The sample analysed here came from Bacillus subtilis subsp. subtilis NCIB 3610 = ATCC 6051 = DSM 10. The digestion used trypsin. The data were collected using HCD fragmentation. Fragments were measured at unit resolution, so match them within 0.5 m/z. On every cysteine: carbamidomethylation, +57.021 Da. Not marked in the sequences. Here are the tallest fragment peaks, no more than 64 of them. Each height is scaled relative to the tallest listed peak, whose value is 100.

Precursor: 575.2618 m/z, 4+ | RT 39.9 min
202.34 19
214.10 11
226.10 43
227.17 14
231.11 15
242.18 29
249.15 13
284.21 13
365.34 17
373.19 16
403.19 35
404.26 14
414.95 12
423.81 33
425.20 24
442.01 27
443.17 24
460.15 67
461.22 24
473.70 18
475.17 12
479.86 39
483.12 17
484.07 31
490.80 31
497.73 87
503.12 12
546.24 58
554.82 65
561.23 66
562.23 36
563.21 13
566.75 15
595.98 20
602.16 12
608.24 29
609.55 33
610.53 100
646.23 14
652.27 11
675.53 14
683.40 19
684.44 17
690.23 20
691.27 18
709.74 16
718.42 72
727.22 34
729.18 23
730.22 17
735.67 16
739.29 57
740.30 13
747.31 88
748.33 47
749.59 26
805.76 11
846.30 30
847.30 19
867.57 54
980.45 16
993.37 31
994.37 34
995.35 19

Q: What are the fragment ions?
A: y3 at 403.19; y4 at 460.15; y5 at 561.23; y6 at 690.23; y7 at 747.31; b7 at 993.37; b9^2 at 609.55; b10^2 at 683.40; b6^2 or y8^2 at 423.81; y13^2 or b11^2 at 727.22; b6 or y8 at 846.30; y4 M+1 at 461.22; y7 M+1 at 748.33

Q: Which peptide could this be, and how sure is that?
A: {"FM[Oxidation]HHYNFPQFSVGETGPMR": "secure"}